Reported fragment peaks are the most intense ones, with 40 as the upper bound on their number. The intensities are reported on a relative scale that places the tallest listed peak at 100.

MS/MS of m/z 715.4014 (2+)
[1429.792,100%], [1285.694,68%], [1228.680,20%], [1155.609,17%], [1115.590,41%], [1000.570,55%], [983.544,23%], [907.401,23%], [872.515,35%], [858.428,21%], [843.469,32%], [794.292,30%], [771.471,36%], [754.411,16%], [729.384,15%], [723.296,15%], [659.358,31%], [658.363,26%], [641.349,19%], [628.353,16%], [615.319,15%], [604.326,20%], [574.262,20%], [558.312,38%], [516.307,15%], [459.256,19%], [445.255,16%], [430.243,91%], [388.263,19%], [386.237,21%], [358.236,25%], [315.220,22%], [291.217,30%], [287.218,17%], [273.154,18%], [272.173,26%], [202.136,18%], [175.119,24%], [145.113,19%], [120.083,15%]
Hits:
1) (itraq4)-GLDQTLAALLDR (confident, 99%)
Modifications: an iTRAQ 4-plex tag on the N-terminus | Formula: C59[13C]3H108N17[15N]O20 | Calculated mass: 1428.8058 Da | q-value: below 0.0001 | Protein: Beta-ketoacyl-ACP synthase (DN052_03685, A0A2W1KJZ7) | Position in protein: 18-29 | Measured neutral mass: 1428.788 Da
Peak annotations: 430.243: b3, 1000.570: y9, 1115.590: y10, 558.312: y10^2, 771.471: y7, 872.515: y8, 843.469: b7, 659.358: b5, 175.119: y1, 983.544: y9-NH3, 315.220: b2, 386.237: y7^2, 1228.680: y11, 641.349: b5-H2O, 287.218: a2, 754.411: b6-H2O, 516.307: y4

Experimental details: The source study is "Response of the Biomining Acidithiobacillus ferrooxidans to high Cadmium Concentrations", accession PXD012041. This one is from Acidithiobacillus ferrooxidans ATCC 53993. Experimental condition: strain: ATCC 53993; material: cells; itraq mix: control (114), adapted to 100 mM CdSO4 (115), 60 min shock in 75 mM CdSO4 (116). Enzyme used for proteolysis: trypsin. These spectra were measured on TripleTOF 5600.